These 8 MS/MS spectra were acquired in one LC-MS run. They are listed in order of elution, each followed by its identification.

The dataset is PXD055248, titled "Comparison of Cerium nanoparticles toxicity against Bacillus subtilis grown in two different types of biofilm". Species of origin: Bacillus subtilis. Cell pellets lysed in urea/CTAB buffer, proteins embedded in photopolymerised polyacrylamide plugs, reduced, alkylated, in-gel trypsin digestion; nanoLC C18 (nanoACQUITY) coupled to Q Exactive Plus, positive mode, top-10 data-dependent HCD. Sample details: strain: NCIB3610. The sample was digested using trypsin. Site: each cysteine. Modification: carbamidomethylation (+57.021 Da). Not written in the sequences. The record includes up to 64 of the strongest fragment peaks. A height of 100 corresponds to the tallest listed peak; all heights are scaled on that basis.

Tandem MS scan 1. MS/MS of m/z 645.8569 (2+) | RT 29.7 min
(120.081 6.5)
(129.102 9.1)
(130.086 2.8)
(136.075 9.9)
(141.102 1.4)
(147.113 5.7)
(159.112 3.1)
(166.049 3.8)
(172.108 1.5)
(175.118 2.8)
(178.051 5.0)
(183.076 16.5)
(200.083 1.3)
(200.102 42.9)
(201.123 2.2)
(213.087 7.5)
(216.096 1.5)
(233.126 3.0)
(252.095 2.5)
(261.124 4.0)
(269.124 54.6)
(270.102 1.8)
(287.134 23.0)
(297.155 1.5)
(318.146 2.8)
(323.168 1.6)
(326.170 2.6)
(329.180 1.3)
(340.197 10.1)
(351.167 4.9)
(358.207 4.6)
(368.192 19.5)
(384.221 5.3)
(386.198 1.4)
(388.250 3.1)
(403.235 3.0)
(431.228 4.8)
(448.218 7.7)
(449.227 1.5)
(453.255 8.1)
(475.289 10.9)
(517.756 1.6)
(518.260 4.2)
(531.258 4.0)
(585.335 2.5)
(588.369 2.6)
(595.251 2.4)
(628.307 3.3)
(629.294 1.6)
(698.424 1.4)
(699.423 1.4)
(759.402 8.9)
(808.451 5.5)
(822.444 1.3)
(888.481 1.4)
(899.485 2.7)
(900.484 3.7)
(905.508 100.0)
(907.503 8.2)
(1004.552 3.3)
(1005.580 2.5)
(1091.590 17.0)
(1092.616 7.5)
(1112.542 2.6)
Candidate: AQSVPYGISQIK
Confidence: 99%
Protein match: Subtilisin E (aprE, P04189)
Position in protein: 107-118
Protein's organism: Bacillus subtilis
Matched peaks: y1 147.113, y3 388.250, y4 475.289, y5 588.369, y7 808.451, y8 905.508, y8(2+) 453.255, y9 1004.552, y10 1091.590, b2 200.102, b3 287.134, b4 386.198, y1-18 129.102, y1-17 130.086, y8-17 888.481, b2-17 183.076, b3-18 269.124, b3-17 270.102, b4-18 368.192, b6-18 628.307, b6-17 629.294, a2 172.108, a4 358.207, int. IS 201.123, int. QS 216.096, int. PY-28 233.126, int. PY 261.124, int. ISQ 329.180, int. PYGI 431.228, int. PYGIS 518.260, Y immonium 136.075

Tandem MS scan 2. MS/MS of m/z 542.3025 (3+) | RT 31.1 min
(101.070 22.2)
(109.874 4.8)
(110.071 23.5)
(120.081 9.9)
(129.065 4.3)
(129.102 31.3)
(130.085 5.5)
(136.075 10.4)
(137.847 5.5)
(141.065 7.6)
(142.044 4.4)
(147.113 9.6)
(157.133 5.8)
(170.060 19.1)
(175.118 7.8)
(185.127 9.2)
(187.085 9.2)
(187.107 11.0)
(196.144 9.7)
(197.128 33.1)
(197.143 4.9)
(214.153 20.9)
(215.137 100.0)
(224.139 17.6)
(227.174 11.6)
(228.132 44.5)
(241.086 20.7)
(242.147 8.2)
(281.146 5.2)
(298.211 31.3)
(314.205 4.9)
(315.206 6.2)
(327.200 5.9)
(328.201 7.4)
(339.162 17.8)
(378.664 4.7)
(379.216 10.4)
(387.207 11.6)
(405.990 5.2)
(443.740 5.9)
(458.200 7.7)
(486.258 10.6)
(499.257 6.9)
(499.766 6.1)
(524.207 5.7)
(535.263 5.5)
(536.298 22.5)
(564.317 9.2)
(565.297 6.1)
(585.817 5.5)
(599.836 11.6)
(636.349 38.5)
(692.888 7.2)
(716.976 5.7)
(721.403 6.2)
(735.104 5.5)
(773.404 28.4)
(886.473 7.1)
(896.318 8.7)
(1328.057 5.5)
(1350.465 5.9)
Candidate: QLNAAIQLHAQVYR
Confidence: 99%
Protein match: Spore coat protein F (cotF, P23261)
Position in protein: 116-129
Protein's organism: Bacillus subtilis
Matched peaks: y1 175.118, y4 565.297, y5 636.349, y6 773.404, y6(2+) 387.207, y7 886.473, y7(2+) 443.740, y9(2+) 564.317, y10(2+) 599.836, b2 242.147, y8-17(2+) 499.257, b2-18 224.139, b3-17 339.162, b7-18 721.403, b11-18(2+) 585.817, a1 101.070, a2 214.153, a3 328.201, precursor-18(3+) 536.298, H immonium 110.071, Y immonium 136.075

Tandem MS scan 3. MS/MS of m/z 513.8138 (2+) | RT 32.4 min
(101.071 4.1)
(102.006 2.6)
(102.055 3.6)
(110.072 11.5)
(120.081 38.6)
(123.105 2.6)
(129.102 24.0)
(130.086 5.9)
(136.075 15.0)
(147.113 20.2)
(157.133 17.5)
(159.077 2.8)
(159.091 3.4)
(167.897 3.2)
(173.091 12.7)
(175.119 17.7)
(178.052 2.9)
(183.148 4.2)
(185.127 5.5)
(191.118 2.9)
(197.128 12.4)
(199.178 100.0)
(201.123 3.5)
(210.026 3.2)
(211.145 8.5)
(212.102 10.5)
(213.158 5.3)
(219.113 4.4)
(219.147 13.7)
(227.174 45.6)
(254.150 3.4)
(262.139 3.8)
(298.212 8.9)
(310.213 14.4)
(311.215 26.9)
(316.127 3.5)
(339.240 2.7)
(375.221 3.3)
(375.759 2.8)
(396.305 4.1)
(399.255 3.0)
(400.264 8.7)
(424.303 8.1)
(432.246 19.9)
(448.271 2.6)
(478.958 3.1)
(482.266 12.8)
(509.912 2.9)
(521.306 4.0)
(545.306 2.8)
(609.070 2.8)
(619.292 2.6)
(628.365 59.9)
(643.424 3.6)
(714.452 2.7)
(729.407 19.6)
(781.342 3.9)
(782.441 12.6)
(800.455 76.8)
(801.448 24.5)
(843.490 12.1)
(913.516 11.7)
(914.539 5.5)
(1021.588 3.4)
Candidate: LLATPVGLDK
Confidence: 99%
Protein match: Molybdopterin molybdenumtransferase (moeA, O31703)
Position in protein: 368-377
Protein's organism: Bacillus subtilis
Matched peaks: y1 147.113, y2 262.139, y3 375.221, y4 432.246, y6 628.365, y7 729.407, y8 800.455, b2 227.174, b3 298.212, b4 399.255, y1-18 129.102, y1-17 130.086, y8-18 782.441, y9-18(2+) 448.271, a2 199.178, int. LA-28 157.133, int. AT 173.091, int. LA 185.127, int. PV 197.128, int. PVG 254.150

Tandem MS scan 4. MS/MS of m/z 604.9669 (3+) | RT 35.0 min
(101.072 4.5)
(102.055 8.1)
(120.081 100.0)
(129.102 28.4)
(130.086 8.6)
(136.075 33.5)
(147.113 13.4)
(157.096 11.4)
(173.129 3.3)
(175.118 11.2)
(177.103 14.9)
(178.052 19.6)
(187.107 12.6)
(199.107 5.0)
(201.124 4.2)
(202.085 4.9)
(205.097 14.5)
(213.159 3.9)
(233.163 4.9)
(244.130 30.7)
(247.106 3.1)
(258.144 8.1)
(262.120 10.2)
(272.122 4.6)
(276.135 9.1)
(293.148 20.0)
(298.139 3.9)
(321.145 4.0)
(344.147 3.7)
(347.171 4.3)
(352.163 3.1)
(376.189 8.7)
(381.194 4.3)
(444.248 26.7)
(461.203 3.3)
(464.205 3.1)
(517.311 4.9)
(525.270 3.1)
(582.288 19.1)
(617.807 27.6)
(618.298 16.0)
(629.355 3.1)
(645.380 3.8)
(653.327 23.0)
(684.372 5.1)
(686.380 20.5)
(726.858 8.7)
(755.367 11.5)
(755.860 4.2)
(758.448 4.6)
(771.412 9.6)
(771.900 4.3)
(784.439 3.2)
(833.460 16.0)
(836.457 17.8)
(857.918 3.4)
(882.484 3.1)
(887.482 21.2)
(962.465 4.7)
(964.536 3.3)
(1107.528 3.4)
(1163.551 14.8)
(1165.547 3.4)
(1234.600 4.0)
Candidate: VGFGFAAGGSEFGGKPAEK
Confidence: 99%
Protein match: Uncharacterized spore protein YtfJ (ytfJ, O34806)
Position in protein: 45-63
Protein's organism: Bacillus subtilis
Matched peaks: y1 147.113, y4 444.248, y6 629.355, y7 686.380, y8 833.460, y10(2+) 525.270, y12 1163.551, y12(2+) 582.288, y13 1234.600, y13(2+) 617.807, y14(2+) 653.327, y15(2+) 726.858, y16(2+) 755.367, b2 157.096, y1-17 130.086, y2-18 258.144, a2 129.102, int. GF-28 177.103, int. GF 205.097, int. GFG 262.120, int. GFA 276.135, int. PAE 298.139, int. GFAA 347.171, int. FGF 352.163, E immonium 102.055, F immonium 120.081

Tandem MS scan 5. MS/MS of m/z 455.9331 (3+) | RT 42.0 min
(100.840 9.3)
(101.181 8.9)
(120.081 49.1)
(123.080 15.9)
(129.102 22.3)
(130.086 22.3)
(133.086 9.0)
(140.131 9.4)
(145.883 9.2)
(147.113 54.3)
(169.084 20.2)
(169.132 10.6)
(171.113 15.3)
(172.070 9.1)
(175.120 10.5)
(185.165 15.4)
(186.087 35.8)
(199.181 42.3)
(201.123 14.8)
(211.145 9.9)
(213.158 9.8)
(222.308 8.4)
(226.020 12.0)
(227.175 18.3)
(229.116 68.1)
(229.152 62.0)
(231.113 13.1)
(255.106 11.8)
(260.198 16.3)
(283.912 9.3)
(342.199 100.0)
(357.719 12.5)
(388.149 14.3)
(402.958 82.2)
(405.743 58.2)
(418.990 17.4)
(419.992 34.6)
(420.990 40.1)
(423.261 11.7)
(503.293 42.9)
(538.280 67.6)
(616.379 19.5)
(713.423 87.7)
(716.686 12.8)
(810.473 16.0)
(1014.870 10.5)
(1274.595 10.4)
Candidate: NGTLVAPPLTNLR
Confidence: 99%
Matched peaks: y1 175.120, y4 503.293, y5 616.379, y6 713.423, y7 810.473, y7(2+) 405.743, b2 172.070, b3-18 255.106

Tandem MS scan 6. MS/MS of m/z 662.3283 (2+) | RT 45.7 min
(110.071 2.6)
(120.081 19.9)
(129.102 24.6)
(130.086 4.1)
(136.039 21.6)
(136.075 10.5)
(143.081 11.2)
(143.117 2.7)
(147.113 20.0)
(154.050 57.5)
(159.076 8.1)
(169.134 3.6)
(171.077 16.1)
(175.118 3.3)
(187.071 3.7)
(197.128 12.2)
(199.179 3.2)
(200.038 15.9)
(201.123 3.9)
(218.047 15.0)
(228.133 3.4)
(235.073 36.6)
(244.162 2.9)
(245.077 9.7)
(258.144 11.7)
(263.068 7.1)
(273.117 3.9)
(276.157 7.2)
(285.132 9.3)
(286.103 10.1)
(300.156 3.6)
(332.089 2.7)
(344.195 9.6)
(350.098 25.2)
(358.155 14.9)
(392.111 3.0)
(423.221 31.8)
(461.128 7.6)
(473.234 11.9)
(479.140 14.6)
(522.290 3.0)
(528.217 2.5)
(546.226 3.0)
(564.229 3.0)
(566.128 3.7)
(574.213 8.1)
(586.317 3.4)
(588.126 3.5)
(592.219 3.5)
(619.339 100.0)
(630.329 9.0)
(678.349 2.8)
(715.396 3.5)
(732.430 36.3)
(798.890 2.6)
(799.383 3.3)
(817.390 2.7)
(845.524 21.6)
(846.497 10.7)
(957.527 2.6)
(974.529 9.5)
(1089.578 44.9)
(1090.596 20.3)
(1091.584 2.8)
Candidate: SM[+15.9949]DELLPVFEK
Confidence: 99%
Protein match: Protein IolH (iolH, P42418)
Position in protein: 127-137
Protein's organism: Bacillus subtilis
Matched peaks: y1 147.113, y2 276.157, y3 423.221, y4 522.290, y5 619.339, y6 732.430, y7 845.524, y9 1089.578, b2 235.073, b3 350.098, b4 479.140, b5 592.219, y1-18 129.102, y1-17 130.086, y2-18 258.144, y6-17 715.396, y8-17 957.527, b2-64 171.077, b3-64 286.103, b3-18 332.089, b4-18 461.128, b5-18 574.213, a5 564.229, precursor-64(2+) 630.329, int. PV-28 169.134, int. PV 197.128, int. DE 245.077, int. M[+15.9949]D 263.068, int. PVF 344.195, int. M[+15.9949]DE 392.111, int. PVFE 473.234, F immonium 120.081

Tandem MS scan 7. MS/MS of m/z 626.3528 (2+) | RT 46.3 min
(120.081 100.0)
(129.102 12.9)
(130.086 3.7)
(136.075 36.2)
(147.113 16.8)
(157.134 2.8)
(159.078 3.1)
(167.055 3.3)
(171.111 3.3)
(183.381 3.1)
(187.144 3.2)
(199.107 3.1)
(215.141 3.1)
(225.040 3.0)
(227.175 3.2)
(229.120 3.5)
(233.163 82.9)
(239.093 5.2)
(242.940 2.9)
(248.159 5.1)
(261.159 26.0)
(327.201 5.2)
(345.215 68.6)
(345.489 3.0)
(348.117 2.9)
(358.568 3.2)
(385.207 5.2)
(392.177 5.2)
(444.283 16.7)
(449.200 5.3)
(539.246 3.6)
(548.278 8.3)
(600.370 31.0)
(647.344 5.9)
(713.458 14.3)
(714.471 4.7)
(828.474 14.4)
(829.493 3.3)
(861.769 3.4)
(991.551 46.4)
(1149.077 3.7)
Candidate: FLYDIGVVPTK
Confidence: 99%
Protein match: Leucine--tRNA ligase (leuS, P36430)
Position in protein: 547-557
Protein's organism: Bacillus subtilis
Matched peaks: y1 147.113, y2 248.159, y3 345.215, y4 444.283, y6 600.370, y7 713.458, y8 828.474, y9 991.551, b2 261.159, b4 539.246, y1-18 129.102, y1-17 130.086, y3-18 327.201, a2 233.163, int. PT 199.107, int. DI 229.120, int. DIGV 385.207, int. YDIG 449.200, F immonium 120.081, Y immonium 136.075

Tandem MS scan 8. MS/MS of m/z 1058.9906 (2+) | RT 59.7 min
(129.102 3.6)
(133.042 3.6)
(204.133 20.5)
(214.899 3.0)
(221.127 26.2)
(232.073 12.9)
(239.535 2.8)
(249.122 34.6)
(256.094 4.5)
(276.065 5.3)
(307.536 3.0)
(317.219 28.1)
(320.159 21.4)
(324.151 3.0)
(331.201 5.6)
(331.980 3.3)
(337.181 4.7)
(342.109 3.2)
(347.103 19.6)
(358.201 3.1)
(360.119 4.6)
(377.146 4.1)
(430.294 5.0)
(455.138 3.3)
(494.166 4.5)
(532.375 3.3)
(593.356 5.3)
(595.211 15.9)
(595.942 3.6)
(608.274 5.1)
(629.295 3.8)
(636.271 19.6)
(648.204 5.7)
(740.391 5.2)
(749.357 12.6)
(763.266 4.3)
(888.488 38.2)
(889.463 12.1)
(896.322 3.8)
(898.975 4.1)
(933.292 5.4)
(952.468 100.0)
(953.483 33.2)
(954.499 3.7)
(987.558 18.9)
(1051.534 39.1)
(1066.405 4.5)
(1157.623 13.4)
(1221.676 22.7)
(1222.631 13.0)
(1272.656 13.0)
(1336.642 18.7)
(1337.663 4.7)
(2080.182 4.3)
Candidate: TFACDWDGIVPDM[+15.9949]YILGK
Confidence: 99%
Protein match: Ornithine aminotransferase (rocD, P38021)
Position in protein: 241-258
Protein's organism: Bacillus subtilis
Matched peaks: y2 204.133, y3 317.219, y4 430.294, y5 593.356, y6 740.391, y8 952.468, y9 1051.534, y11 1221.676, b2 249.122, b3 320.159, b5 595.211, b7 896.322, b9 1066.405, y1-18 129.102, b6-18 763.266, a2 221.127, int. AC 232.073, int. PDM[+15.9949] 360.119, int. FACD 494.166, C(cam) immonium 133.042